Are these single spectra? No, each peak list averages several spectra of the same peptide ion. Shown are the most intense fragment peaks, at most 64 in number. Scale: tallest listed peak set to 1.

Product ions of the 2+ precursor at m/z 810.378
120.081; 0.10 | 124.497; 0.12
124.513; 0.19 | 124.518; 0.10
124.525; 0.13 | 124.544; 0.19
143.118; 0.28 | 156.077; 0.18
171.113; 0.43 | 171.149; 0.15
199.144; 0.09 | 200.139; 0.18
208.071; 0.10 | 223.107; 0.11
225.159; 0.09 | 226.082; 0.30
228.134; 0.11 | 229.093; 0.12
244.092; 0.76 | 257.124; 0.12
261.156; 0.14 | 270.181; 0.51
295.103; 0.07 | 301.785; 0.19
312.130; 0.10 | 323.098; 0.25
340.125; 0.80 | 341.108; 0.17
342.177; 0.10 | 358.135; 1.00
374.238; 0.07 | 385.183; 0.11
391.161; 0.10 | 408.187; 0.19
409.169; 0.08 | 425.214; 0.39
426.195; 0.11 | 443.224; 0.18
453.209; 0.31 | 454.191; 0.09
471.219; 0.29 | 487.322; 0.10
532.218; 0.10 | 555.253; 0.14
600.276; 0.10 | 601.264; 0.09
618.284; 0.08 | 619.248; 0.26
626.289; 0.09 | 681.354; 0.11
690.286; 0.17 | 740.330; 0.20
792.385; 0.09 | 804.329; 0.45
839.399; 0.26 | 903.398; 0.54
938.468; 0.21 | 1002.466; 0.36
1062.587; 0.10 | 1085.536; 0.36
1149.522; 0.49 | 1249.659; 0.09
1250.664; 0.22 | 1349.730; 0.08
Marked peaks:
ion	m/z
y1 +H	156.077
y2 +T	257.124
y3 +Q	385.183
y4 +M(+15.99)	532.218
y5 +S	619.248
y6 +A	690.286
y7 +N	804.329
y8 +V	903.398
y9 +V	1002.466
b2 +EN	244.092
b3 +N	358.135
b4 +I	471.219
b5 +F	618.284
y5-64	555.253
y6-64	626.289
y7-64	740.330
y8-64	839.399
y9-64	938.468
y10-64	1085.536
b2-18	226.082
b3-18	340.125
b3-17	341.108
b4-18	453.209
b4-17	454.191
b5-18	600.276
b5-17	601.264
a4	443.224
internal VV-28	171.149
internal VV	199.144
internal NI-28	200.139
internal NI	228.134
internal NN	229.093
internal IF	261.156
internal NNI	342.177
imm(F)	120.081
Shortlist:
* ENNIFVVNASM(+15.99)QTH	99%
Mods: oxidation on M11
Calculated monoisotopic mass: 1618.7410 Da
Bonds covered: 12 of 13
Order taken from the database: E1-N2

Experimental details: The sample analysed here came from Escherichia coli. Tandem mass spectra were obtained by HCD.